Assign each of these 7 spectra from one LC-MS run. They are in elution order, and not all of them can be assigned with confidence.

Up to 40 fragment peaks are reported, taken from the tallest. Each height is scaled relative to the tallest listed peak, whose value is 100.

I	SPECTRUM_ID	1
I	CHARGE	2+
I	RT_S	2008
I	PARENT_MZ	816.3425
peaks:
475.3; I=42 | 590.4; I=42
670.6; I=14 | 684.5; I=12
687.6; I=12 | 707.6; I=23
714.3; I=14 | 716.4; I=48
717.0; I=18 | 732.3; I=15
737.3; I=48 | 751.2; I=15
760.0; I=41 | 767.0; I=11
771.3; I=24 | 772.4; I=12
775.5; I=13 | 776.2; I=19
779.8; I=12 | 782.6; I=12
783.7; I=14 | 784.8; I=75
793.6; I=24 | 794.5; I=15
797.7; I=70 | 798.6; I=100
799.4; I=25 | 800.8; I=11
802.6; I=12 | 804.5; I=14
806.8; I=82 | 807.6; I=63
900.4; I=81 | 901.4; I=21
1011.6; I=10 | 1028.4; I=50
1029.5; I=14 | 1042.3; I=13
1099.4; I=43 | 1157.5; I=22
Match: ISGGW[+31.9898]AQYM[+15.9949]DGNER
Estimated confidence: probable
Matched peaks:
mz,ion
475.3,y4+
590.4,y5+
714.3,b7-H2O+
716.4,y12++
732.3,b7+
737.3,y6+
760.0,y13++
900.4,y7+
901.4,y7+ isotope
1028.4,y8+
1029.5,y8+ isotope
1042.3,b9+
1099.4,y9+
1157.5,b10+

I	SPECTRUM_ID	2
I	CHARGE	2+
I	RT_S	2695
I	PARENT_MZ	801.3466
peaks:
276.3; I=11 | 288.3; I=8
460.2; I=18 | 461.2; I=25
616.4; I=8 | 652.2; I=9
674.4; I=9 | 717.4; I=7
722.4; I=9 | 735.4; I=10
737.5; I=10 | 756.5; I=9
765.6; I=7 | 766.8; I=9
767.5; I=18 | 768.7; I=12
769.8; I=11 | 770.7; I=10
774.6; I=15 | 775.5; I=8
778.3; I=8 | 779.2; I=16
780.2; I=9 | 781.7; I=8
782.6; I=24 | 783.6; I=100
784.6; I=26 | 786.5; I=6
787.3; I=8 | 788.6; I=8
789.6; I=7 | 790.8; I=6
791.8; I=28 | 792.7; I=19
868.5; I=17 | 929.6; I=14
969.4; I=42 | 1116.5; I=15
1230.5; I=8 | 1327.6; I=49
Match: GTVNNFTTDW[+31.9898]SDGR
Estimated confidence: probable
Matched peaks:
mz,ion
616.4,b6-NH3+
652.2,y5+
717.4,b7-NH3+
722.4,y12++
767.5,y6+
768.7,y6+ isotope
868.5,y7+
969.4,y8+
1116.5,y9+
1230.5,y10+
1327.6,y11-NH3+

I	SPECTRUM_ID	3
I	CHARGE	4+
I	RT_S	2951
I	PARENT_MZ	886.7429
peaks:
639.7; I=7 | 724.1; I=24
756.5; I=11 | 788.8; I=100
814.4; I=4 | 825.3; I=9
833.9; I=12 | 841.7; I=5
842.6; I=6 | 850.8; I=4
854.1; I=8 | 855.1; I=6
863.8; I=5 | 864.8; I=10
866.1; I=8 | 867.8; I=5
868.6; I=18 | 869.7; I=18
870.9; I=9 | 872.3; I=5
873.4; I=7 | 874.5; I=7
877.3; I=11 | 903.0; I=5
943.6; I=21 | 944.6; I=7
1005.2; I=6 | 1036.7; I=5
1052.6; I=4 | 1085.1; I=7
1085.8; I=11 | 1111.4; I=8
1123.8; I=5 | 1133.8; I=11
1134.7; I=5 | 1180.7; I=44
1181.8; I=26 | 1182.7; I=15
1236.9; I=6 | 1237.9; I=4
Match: LVPVRTEQEKPPPPVAPPAGPSNLKPSLDQIDR at M+1
Estimated confidence: probable
Matched peaks:
mz,ion
724.1,y21+++
756.5,y22+++
788.8,y23+++
903.0,y17++
943.6,y8+
944.6,y8+ isotope
1036.7,y20++
1052.6,b9+
1085.1,y21++
1133.8,y22++
1180.7,b10+
1181.8,b10+ isotope

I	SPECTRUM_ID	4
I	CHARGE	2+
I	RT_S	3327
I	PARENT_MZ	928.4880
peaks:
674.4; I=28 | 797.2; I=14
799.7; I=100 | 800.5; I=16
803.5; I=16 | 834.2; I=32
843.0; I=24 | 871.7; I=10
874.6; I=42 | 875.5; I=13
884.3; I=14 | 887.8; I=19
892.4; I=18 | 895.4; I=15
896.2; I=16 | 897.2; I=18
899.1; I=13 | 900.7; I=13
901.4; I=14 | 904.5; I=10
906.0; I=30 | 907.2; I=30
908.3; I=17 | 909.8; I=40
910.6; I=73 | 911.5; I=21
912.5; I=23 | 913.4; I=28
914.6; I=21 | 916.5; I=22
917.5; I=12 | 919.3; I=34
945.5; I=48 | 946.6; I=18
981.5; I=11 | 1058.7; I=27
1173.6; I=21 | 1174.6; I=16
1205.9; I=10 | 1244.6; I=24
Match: LGSPQQADIAAEGDLLTR at M+1
Estimated confidence: secure
Matched peaks:
mz,ion
674.4,y6+
797.2,b8+
799.7,y15++
803.5,y7+
843.0,y16++
871.7,y17++
874.6,y8+
875.5,y8+ isotope
910.6,b9+
911.5,b9+ isotope
919.3,precursor-H2O++
945.5,y9+
946.6,y9+ isotope
981.5,b10+
1058.7,y10+
1173.6,y11+
1174.6,y11+ isotope
1244.6,y12+

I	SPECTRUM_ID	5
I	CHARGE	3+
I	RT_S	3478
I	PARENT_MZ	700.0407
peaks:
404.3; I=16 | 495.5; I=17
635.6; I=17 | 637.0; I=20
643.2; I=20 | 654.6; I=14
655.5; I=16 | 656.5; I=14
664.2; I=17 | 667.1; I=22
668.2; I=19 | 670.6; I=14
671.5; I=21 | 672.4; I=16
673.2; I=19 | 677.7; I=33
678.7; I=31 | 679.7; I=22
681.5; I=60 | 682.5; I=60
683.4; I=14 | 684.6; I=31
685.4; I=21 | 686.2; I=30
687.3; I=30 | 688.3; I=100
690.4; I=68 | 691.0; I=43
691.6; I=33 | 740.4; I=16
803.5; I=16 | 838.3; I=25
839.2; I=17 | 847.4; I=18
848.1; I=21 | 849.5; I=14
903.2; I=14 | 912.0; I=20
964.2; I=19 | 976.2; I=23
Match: AVLQELHLLNSNM[+15.9949]TIEQK at M+1
Estimated confidence: outside chance
Matched peaks:
mz,ion
404.3,y3+
643.2,y16+++
667.1,b12++
740.4,b13++
847.4,b15++
912.0,b16++
964.2,y16++
976.2,b17++

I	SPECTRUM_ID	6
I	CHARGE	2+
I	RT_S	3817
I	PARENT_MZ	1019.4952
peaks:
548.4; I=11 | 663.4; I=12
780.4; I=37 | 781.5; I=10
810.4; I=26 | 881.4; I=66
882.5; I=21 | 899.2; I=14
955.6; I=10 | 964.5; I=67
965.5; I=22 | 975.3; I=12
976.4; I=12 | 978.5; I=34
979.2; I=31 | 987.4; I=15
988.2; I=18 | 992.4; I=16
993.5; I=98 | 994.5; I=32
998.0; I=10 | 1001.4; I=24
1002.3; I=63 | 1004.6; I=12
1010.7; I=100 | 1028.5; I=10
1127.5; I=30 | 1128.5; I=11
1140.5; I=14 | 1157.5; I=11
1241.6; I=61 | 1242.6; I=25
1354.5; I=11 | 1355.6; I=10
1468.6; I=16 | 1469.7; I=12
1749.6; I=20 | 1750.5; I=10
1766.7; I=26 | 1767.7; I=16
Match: QLAEQNLNVFAM[+15.9949]DM[+31.9898]IPR
Estimated confidence: probable
Matched peaks:
mz,ion
548.4,y4+
663.4,y5+
780.4,b7-NH3+
781.5,b7-NH3+ isotope
810.4,y6+
881.4,y7+
882.5,y7+ isotope
899.2,y15++
955.6,y16++
992.4,b9-H2O+
993.5,b9-NH3+
994.5,b9-NH3+ isotope
1010.7,precursor-H2O++
1028.5,y8+
1127.5,y9+
1128.5,y9+ isotope
1140.5,b10-NH3+
1157.5,b10+
1241.6,y10+
1242.6,y10+ isotope
1354.5,y11+
1355.6,y11+ isotope
1468.6,y12+
1469.7,y12+ isotope
1749.6,b15-NH3+
1750.5,b15-NH3+ isotope
1766.7,b15+
1767.7,b15+ isotope

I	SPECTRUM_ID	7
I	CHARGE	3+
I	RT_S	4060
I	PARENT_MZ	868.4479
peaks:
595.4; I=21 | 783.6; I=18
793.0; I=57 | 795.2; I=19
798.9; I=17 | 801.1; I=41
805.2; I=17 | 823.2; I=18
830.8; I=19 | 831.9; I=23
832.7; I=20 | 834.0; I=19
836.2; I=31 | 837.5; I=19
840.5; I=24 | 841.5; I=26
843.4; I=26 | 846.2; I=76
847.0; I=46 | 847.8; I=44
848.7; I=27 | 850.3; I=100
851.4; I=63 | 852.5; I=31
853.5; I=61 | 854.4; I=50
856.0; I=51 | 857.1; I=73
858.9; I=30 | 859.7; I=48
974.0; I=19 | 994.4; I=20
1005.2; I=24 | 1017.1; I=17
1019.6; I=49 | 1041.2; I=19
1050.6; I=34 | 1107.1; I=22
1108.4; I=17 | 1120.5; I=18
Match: ANPPSQPSVTEVM[+31.9898]ITPTTADFIVR
Estimated confidence: outside chance
Matched peaks:
mz,ion
595.4,b6+ or b12-H2O++
793.0,b15++
841.5,b16++
1005.2,y18++
1019.6,y9+
1108.4,b11+
1120.5,y10+

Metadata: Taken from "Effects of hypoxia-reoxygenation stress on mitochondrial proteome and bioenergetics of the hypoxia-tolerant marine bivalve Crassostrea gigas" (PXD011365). In terms of species, the sample is from Magallana gigas. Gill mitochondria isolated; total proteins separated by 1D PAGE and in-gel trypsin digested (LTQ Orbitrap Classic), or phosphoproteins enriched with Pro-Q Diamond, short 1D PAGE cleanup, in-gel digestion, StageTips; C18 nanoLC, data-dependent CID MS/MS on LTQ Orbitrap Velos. Conditions of this sample: material: gill mitochondria. Peptides were produced with trypsin as the protease. Fragmented using CID. The fragment scans are low resolution (about ±0.5 m/z).